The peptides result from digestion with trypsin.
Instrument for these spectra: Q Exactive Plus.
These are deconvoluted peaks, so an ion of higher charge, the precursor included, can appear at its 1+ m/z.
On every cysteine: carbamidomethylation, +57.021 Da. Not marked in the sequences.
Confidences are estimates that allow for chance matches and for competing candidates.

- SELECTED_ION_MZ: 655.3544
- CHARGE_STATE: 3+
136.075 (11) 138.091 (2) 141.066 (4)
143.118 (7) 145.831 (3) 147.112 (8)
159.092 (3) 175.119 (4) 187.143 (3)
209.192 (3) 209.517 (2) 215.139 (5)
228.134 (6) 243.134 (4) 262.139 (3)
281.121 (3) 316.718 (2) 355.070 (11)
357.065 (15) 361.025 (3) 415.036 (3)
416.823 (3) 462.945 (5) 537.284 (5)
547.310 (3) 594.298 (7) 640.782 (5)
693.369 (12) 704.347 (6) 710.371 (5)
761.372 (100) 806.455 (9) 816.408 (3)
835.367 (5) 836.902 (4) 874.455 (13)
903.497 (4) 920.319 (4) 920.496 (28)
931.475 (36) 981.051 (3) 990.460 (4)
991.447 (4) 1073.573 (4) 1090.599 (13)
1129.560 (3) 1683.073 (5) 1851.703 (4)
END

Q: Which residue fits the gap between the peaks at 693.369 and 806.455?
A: Gap: 113.086 | Match: leucine or isoleucine (L/I) | Residue mass: 113.084

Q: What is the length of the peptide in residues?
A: 19 residues in total.

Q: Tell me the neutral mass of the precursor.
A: 1963.041 Da. Working: subtract the proton mass 1.00728 from the m/z, then multiply by 3.

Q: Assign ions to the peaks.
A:
| m/z | ion |
|---|---|
| 175.119 | y_1 |
| 228.134 | LN internal |
| 537.284 | b_5 |
| 594.298 | b_6 |
| 693.369 | b_7 |
| 704.347 | y_6 |
| 761.372 | y_7 |
| 806.455 | b_8 |
| 874.455 | y_8 |
| 920.496 | b_9 |
| 931.475 | y_9 |
| 1073.573 | b_11-NH3 |
| 1090.599 | b_11 |

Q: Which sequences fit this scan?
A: NTAHIGVLNLGIGGNCVVR, 0.99

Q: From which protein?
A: Acetylxylan esterase I (axeA, A0A5P6A8B9), residues 245 to 263 (other genes whose proteins hold it: 1).

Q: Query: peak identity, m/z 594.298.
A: The ion b_6 gives the peak at m/z 594.298; it corresponds to the first 6 residues (NTAHIG), charge 1+.

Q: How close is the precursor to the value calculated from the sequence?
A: Error in ppm: -0.4 (calculated m/z 655.3547).

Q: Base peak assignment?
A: m/z 761.372, ion y_7, the last 7 residues (GGNCVVR), charge 1+.